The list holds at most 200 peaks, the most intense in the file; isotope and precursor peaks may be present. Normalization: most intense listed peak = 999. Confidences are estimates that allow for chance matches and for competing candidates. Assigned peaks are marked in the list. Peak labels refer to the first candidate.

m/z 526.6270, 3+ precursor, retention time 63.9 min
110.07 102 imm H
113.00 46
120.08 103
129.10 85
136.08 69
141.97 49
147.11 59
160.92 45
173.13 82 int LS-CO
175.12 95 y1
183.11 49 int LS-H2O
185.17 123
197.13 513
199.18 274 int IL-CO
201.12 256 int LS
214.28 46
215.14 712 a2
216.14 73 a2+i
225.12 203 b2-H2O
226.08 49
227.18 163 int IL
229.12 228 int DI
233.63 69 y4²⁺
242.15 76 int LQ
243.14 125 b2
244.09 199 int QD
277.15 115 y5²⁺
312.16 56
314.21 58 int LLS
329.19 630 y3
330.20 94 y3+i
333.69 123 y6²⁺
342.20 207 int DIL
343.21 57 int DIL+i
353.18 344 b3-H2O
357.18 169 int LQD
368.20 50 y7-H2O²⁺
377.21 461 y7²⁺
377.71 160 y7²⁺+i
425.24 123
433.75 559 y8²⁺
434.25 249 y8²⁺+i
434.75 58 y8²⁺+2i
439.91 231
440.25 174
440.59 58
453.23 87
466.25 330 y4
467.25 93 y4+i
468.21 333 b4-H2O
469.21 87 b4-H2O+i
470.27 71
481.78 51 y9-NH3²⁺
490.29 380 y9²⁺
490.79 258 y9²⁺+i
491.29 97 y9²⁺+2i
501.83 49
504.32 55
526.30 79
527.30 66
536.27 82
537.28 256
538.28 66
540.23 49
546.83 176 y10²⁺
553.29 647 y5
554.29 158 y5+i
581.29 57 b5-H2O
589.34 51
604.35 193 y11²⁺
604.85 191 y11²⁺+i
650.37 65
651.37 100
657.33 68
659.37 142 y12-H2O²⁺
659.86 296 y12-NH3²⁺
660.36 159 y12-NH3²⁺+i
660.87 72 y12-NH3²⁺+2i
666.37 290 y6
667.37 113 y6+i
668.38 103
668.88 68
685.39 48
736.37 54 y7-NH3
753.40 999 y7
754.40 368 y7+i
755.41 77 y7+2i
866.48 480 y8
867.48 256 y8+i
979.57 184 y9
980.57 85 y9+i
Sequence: ELQDILLSLSHPGR
Certainty: confident
Mods: none; Precursor error: +1.2 ppm; Explained intensity: 80%; Cleavages seen: 11 of 13; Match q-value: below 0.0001; Stretches of unproven order: E1-L2, P12-G13

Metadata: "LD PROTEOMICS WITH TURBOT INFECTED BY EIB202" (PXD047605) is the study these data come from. In terms of species, the sample is from Scophthalmus maximus. The protein sample was treated with trypsin for digestion. Measured on Q Exactive HF (HCD).